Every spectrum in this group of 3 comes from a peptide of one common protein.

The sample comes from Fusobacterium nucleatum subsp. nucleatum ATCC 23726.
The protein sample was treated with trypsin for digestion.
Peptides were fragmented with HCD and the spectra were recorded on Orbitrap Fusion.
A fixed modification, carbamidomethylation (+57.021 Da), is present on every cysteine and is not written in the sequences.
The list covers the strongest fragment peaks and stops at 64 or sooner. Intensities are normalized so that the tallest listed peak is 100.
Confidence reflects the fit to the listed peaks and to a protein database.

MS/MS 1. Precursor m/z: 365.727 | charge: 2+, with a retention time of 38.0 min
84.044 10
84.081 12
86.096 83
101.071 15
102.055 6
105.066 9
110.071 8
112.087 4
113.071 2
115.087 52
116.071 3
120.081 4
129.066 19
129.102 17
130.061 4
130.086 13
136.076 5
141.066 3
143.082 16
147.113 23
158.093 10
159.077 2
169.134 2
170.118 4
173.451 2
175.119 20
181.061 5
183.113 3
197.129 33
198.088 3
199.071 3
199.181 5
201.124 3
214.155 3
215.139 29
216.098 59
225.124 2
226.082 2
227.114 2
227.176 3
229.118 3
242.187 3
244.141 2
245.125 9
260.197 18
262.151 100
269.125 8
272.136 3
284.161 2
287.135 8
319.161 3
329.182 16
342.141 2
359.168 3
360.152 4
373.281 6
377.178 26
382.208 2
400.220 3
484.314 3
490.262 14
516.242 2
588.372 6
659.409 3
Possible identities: {"AASQILK": 0.98}
Annotated peaks: 84.044 (Imm-Q-17); 84.081 (Imm-K-17); 86.096 (Imm-L/I); 101.071 (Imm-Q); 115.087 (a2); 129.102 (y1-18); 130.086 (y1-17); 143.082 (b2); 147.113 (y1); 242.187 (y2-18); 260.197 (y2); 269.125 (int(ASQ-18)); 287.135 (int(ASQ)); 329.182 (int(SQI)); 373.281 (y3); 400.220 (int(ASQI)); 484.314 (y4-17); 588.372 (y5); 659.409 (y6)

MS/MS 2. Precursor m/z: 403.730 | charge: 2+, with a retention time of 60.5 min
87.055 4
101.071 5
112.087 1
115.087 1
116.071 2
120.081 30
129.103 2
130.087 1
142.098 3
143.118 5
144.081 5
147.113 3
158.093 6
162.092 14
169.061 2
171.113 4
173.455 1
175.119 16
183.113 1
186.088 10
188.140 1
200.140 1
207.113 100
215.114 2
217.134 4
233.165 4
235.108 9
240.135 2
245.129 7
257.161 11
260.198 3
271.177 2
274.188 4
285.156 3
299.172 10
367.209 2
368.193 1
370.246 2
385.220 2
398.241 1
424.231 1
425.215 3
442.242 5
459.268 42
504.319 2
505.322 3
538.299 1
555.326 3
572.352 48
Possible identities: {"SFLGQVR": 0.90}
Annotated peaks: 101.071 (Imm-Q); 112.087 (Imm-R-17); 120.081 (Imm-F); 143.118 (int(LG-28)); 158.093 (y1-17); 171.113 (int(LG)); 175.119 (y1); 186.088 (int(GQ)); 207.113 (a2); 235.108 (b2); 257.161 (y2-17); 274.188 (y2); 285.156 (int(GQV)); 299.172 (int(LGQ)); 385.220 (y3-17); 398.241 (int(LGQV)); 442.242 (y4-17); 459.268 (y4); 555.326 (y5-17); 572.352 (y5)

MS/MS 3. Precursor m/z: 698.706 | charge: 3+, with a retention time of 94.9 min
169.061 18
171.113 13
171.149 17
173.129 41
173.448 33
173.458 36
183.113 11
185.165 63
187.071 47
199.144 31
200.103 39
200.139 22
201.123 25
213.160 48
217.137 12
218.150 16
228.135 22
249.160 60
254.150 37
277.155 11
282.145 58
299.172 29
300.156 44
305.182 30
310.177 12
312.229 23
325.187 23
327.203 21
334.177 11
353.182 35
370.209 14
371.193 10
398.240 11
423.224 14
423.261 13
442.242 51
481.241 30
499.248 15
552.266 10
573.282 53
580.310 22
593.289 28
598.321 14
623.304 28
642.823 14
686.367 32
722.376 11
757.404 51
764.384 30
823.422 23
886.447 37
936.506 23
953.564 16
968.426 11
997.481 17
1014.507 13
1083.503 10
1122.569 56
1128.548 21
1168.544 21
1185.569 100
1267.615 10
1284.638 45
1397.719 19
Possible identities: {"EGLAQVVLVGNQEAIMHSAK": 0.99}
Annotated peaks: 169.061 (b2-18); 171.113 (int(GL)); 171.149 (int(VV-28)); 185.165 (int(VL-28)); 187.071 (b2); 199.144 (int(VV)); 200.103 (int(AQ)); 200.139 (y2-18); 201.123 (y2-17); 213.160 (int(VL)); 218.150 (y2); 228.135 (int(QV)); 282.145 (b3-18); 299.172 (int(AQV)); 300.156 (b3); 305.182 (y3); 312.229 (int(VVL)); 327.203 (int(QVV)); 353.182 (b4-18); 370.209 (int(GLAQ)); 371.193 (b4); 398.240 (int(AQVV)); 442.242 (y4); 481.241 (b5-18); 499.248 (b5); 573.282 (y5); 580.310 (b6-18); 593.289 (y11^2); 598.321 (b6); 642.823 (y12^2); 686.367 (y6); 757.404 (y7); 886.447 (y8); 997.481 (y9-17); 1014.507 (y9); 1128.548 (y10); 1168.544 (y11-17); 1185.569 (y11); 1267.615 (y12-17); 1284.638 (y12); 1397.719 (y13)

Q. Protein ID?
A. Phosphate acetyltransferase (pta, D5RD20).

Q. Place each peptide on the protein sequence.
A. SFLGQVR (2-8), AASQILK (31-37), EGLAQVVLVGNQEAIMHSAK (38-57).

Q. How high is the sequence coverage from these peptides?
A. The sequence coverage is 34 of 334 residues, equal to 10%.